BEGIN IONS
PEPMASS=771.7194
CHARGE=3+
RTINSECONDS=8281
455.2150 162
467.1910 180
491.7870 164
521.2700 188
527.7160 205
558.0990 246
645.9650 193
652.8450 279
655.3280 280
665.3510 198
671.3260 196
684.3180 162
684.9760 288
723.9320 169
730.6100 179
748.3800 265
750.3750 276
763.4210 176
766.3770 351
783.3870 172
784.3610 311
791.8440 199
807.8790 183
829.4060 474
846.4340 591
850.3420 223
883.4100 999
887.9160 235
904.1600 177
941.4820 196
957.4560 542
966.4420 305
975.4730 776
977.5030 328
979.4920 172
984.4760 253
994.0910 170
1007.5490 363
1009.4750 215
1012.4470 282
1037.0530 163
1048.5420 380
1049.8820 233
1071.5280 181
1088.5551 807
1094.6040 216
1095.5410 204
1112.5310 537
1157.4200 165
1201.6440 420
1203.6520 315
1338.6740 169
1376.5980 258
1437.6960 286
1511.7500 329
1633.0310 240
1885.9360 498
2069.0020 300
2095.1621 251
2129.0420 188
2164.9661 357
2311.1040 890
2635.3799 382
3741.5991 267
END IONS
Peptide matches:
#1 AM[+15.9949]PLPEEVTQILEENSDLIR, 0.90
Calculated monoisotopic mass: 2312.1570 Da
Precursor error: -8.9 ppm
Bonds covered: 7 of 19
Source protein: Elongation factor-like GTPase 1 (EFL1, Q7Z2Z2)
Species: Homo sapiens
Neutral mass: 2312.136 Da
Order not fixed by the main ion series: A1-E7, E14-R20
Fragment matches:
- 846.4340: y7
- 975.4730: y8
- 1088.5551: y9
- 1201.6440: y10
- 665.3510: y11++
- 784.3610: b7
- 883.4100: b8
- 984.4760: b9
- 1112.5310: b10
- 1338.6740: b12
- 829.4060: y7-NH3
- 957.4560: y8-H2O
- 1071.5280: y9-NH3
- 966.4420: b9-H2O
- 455.2150: PEEV internal
- 684.3180: PEEVTQ internal

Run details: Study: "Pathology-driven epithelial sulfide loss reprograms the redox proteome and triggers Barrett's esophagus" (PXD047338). Species of origin: Homo sapiens. The sample: material: esophageal biopsy. Cleavage enzyme: trypsin. MS used: timsTOF Pro 2.